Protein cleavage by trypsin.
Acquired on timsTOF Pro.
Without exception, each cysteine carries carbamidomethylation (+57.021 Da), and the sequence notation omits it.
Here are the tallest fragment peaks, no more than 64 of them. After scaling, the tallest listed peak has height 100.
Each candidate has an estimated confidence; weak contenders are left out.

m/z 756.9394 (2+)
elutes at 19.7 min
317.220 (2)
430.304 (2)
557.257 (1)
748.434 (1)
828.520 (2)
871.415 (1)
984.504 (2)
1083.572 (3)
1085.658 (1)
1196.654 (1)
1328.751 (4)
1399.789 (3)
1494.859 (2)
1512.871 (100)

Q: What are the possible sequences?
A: LAQDEKADLVILGK, very high

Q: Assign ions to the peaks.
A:
317.22  y3
430.30  y4
557.26  b5
748.43  p-NH3 2+
828.52  y8
871.42  b8
984.50  b9
1083.57  b10
1085.66  y10
1196.65  b11
1328.75  y12
1399.79  y13
1512.87  p